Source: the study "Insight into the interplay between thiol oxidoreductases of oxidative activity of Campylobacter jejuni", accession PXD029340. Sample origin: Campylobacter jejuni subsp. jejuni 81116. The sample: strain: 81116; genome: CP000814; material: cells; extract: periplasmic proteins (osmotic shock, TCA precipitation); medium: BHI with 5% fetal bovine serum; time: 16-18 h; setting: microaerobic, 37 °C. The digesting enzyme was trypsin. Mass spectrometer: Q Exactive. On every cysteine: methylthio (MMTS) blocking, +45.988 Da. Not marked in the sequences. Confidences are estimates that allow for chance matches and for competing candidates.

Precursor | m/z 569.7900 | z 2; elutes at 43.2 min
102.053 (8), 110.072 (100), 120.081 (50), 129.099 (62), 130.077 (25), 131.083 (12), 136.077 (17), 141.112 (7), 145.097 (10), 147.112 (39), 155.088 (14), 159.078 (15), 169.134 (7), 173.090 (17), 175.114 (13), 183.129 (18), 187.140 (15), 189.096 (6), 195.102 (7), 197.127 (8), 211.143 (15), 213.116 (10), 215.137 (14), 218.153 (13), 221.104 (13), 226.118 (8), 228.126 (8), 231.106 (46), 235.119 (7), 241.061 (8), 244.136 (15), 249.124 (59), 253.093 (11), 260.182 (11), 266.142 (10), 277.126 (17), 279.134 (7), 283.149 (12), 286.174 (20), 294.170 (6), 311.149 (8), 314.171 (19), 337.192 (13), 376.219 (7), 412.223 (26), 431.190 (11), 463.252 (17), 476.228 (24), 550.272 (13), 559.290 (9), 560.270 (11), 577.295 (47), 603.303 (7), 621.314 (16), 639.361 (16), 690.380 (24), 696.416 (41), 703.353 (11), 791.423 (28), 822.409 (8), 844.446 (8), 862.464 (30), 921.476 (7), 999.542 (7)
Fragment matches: a1 (102.053); F immonium (120.081); y1 (147.112); y2 (218.153); a2 (249.124); int(ATI) (286.174); y4 (376.219); b4-H2O (431.190); y5 (463.252); y6-H2O (559.290); y6-NH3 (560.270); y6 (577.295); y7 (690.380); y8 (791.423); y9-H2O (844.446); y9 (862.464)
Suggested sequence: EFATINSGTAK
Posterior probability: 0.99
Elemental formula: C49H79N13O18
Theoretical neutral mass: 1137.5666 Da
Bonds covered: 8 of 10
From protein: Acyl-[acyl-carrier-protein]--UDP-N-acetylglucosamine O-acyltransferase (lpxA, A8FK63)
Position in protein: 91-101
Organism: Campylobacter jejuni
Observed mass: 1137.565 Da